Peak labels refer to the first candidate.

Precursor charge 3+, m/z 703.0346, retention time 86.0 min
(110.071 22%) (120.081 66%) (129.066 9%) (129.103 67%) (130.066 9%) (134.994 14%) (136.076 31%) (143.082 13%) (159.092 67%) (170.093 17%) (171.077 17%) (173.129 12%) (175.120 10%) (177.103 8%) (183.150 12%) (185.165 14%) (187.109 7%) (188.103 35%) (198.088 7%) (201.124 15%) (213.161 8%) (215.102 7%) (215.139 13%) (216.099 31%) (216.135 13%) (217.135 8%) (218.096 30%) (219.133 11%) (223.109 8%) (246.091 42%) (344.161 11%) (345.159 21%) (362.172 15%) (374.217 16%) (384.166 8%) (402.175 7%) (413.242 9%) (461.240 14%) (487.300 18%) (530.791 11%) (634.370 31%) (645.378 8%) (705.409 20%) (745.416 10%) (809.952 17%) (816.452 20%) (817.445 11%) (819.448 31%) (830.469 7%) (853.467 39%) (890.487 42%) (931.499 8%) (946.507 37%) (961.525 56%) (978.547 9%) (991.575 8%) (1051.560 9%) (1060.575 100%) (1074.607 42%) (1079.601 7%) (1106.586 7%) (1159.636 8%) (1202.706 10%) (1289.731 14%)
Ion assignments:
175.12,y1 +R
374.22,y3 +AQ
487.30,y4 +L
634.37,y5 +F
705.41,y6 +A
819.45,y7 +N
890.49,y8 +A
961.53,y9 +A
1074.61,y10 +L
1202.71,y11 +K
1289.73,y12 +S
645.38,y12²⁺
809.95,y15²⁺ +SEL
853.47,y16²⁺ +S
946.51,y17²⁺ +W
216.10,b2 +NT
402.18,b3 +W
198.09,b2-H2O
384.17,b3-H2O
188.10,a2
143.08,int(AA)
173.13,int(LS-CO)
201.12,int(LS)
216.14,int(SK)
120.08,immonium F
159.09,immonium W
Leading candidate: NTWSSELSKLAANAFLAQR [99%]
Calculated mass: 2106.0858 Da | Mass error: -1.8 ppm | Share of listed intensity explained: 51% | Protein: UDP-glucose 6-dehydrogenase (UGDH, O60701) | Observed mass: 2106.082 Da

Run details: The study's record names Escherichia coli and Homo sapiens. The sample: strain: A549; material: cells. There was no protease digestion in this experiment. Instrument = Orbitrap Exploris 480; fragmentation = HCD.